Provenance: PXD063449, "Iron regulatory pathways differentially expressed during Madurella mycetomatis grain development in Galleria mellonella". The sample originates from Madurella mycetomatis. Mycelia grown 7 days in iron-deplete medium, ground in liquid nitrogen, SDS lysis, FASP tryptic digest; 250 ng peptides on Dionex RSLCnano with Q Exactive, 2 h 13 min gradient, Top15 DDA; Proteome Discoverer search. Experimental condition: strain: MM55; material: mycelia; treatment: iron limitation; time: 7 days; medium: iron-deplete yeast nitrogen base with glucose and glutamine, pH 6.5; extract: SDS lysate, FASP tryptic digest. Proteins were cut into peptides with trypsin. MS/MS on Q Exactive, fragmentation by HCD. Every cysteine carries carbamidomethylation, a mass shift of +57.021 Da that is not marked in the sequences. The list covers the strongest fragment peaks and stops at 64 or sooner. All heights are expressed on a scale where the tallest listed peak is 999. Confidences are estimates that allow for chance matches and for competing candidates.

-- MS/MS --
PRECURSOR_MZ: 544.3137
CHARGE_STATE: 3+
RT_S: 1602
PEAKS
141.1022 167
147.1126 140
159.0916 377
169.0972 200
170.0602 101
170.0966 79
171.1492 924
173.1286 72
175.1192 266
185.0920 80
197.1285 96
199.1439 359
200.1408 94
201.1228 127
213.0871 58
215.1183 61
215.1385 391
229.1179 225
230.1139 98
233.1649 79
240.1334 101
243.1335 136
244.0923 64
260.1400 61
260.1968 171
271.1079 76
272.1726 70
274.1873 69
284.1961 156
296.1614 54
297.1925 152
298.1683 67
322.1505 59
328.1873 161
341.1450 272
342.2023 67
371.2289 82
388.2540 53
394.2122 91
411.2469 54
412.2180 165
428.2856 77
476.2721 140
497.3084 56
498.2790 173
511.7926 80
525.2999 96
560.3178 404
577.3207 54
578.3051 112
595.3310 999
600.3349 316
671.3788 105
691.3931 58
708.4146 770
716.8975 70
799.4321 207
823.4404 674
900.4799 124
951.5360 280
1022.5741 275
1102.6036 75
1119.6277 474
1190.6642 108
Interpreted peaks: y1 +R at 175.12 | y2 +V at 274.19 | y3 +H at 411.25 | y4 +S at 498.28 | y5 +P at 595.33 | y5^2 at 298.17 | y6 +L at 708.41 | y7 +D at 823.44 | y8 +K at 951.54 | y8^2 at 476.27 | y9 +A at 1022.57 | y9^2 at 511.79 | y10 +P at 1119.63 | y10^2 at 560.32 | y11 +A at 1190.66 | y13^2 +EI at 716.90 | b2 +VV at 199.14 | b3 +E at 328.19 | y5-18 at 577.32 | y5-17 at 578.31 | y6-17 at 691.39 | y10-17 at 1102.60 | a2 at 171.15 | AP-28 internal at 141.10 | AP internal at 169.10 | PS internal at 185.09 | AK internal at 200.14 | VE-28 internal at 201.12 | EI-28 internal at 215.14 | VE internal at 229.12 | APA internal at 240.13 | EI internal at 243.13 | PAK internal at 297.19 | PSH internal at 322.15 | VEI internal at 342.20 | PAKD internal at 412.22 | PAKDL internal at 525.30
Shortlist:
- VVEIAPAKDLPSHVR, near certain, 99%
Mods: none
Calculated mass: 1629.9202 Da
Error: -0.6 ppm
Protein match: Pyruvate carboxylase (MMYC01_202948, A0A175WCZ7)
Location: 277-291
Order not fixed by the main ion series: none